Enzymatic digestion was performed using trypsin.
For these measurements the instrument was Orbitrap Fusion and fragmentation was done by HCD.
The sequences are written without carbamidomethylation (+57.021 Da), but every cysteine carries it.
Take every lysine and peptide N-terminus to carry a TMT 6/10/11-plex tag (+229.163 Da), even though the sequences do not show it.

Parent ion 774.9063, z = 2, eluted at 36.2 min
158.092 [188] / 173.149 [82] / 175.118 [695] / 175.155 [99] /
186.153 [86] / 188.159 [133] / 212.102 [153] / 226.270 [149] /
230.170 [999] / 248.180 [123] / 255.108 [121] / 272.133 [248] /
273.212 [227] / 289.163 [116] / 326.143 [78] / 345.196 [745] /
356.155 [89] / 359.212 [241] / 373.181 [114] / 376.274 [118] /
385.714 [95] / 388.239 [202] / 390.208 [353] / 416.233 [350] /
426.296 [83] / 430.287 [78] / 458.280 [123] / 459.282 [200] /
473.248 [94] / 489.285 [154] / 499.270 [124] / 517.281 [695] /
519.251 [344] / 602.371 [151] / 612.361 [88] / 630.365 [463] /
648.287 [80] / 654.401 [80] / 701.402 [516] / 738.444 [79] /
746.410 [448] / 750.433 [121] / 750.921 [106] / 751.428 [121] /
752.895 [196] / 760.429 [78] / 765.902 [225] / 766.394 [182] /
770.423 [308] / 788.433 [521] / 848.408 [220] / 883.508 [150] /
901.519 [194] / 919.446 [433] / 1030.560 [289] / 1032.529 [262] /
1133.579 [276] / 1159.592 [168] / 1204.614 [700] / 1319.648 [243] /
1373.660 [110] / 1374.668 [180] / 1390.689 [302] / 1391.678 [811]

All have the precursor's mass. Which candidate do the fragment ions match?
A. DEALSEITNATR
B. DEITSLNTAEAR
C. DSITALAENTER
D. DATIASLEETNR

D.

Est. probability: 0.99
Peak identities: 175.118 = y1; 289.163 = y2; 390.208 = y3; 519.251 = y4; 648.287 = y5; 848.408 = y7; 919.446 = y8; 1032.529 = y9; 1133.579 = y10; 1204.614 = y11; 345.196 = b1; 416.233 = b2; 517.281 = b3; 630.365 = b4; 701.402 = b5; 788.433 = b6; 901.519 = b7; 1030.560 = b8; 1159.592 = b9; 158.092 = y1-NH3; 272.133 = y2-NH3; 373.181 = y3-NH3; 499.270 = b3-H2O; 770.423 = b6-H2O; 883.508 = b7-H2O; 388.239 = a2; 489.285 = a3; 602.371 = a4; 765.902 = parent-H2O 2+; 766.394 = parent-NH3 2+; 230.170 = tag ion